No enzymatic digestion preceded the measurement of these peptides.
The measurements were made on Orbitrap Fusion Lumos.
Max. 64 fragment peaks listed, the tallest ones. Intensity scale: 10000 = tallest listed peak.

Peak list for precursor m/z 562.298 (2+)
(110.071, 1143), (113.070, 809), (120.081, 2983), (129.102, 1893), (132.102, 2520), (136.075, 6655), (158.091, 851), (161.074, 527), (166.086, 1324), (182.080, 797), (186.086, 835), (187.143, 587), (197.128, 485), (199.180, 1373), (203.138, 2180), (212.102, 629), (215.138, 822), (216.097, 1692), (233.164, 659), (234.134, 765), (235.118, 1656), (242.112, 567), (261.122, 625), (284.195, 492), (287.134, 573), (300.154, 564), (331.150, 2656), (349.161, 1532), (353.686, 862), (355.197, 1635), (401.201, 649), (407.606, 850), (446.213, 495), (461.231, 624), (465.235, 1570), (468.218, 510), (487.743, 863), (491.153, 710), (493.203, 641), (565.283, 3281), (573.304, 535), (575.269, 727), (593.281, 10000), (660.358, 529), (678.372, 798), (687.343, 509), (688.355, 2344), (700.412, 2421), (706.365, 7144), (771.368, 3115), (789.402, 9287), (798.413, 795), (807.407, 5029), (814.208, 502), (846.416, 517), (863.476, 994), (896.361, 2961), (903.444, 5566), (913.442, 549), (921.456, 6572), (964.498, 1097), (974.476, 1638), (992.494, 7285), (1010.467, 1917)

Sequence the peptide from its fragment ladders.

A neutral mass of 1122.581 Da follows from the precursor at m/z 562.298 with charge 2+.

From a start of one proton (1.007), the b ions read from the N-terminal end:
b2 235.118: +234.111 = tentatively A + Y, or F + S, or H + P, order unknown
b3 349.161: +114.043 = N
b4 446.213: +97.052 = P
b5 593.281: +147.068 = F
b6 706.365: +113.084 = L/I
b7 807.407: +101.042 = T
b8 921.456: +114.049 = N
b9 992.494: +71.038 = A
Whole peptide (MH+, less water) minus the last b ion: 113.08 = L/I

From these steps alone: <gap 234.111>NPFLTNAL. L is written for L/I.

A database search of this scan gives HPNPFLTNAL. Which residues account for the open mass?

- HP: calculated 234.112, observed 234.111
Whole peptide: calculated 1122.582 Da, measured 1122.581.

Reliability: very strong
Peaks accounted for: 132.102 y(1)+ | 203.138 y(2)+ | 235.118 b(2)+ | 349.161 b(3)+ | 446.213 b(4)+ | 593.281 b(5)+ | 706.365 b(6)+ | 353.686 b(6)++ | 807.407 b(7)+ | 921.456 b(8)+ | 461.231 b(8)++ | 992.494 b(9)+ | 300.154 y(3)-NH3+ | 401.201 y(4)-NH3+ | 331.150 b(3)-H2O+ | 575.269 b(5)-H2O+ | 688.355 b(6)-H2O+ | 789.402 b(7)-H2O+ | 903.444 b(8)-H2O+ | 974.476 b(9)-H2O+ | 487.743 b(9)-H2O++ | 565.283 a(5)+ | 678.372 a(6)+ | 964.498 a(9)+ | 158.091 int(NA-CO) | 186.086 int(NA) | 187.143 int(LT-CO) | 197.128 int(LT-H2O) | 212.102 int(PN) | 215.138 int(LT) | 216.097 int(TN) | 287.134 int(TNA) | 573.304 int(PFLTN) | 110.071 H immonium | 120.081 F immonium